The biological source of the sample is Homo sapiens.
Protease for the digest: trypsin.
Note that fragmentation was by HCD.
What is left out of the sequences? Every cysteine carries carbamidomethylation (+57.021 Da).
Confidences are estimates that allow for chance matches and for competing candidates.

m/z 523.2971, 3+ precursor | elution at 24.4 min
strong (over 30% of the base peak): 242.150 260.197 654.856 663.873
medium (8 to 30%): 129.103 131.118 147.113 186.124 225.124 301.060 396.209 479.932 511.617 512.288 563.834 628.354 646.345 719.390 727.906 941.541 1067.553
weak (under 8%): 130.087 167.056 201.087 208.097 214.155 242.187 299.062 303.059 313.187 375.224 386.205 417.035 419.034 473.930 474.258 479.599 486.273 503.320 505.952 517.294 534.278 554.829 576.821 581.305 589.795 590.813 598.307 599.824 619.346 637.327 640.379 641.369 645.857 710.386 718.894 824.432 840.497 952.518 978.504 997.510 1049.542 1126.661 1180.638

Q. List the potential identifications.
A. LQAEGKTSLHKDLK [99%]

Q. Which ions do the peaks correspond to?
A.
- y12^2, 663.873
- y2, 260.197
- b2, 242.150
- b12^2, 654.856
- y13-NH3^2, 719.390
- y1-H2O, 129.103
- y13^2, 727.906
- y10^2, 563.834
- b2-NH3, 225.124
- y8, 941.541
- y1, 147.113
- y11^2, 628.354
- int. GK, 186.124
- y7, 840.497
- y5, 640.379
- y4, 503.320
- y3, 375.224
- y1-NH3, 130.087
- b3, 313.187
- y13-H2O^2, 718.894
- b7-H2O, 710.386
- y11-H2O^2, 619.346
- y2-H2O, 242.187
- y10, 1126.661
- a2, 214.155
- int. AE, 201.087
- parent-H2O^3, 517.294
- y10-H2O^2, 554.829
- int. AEGK, 386.205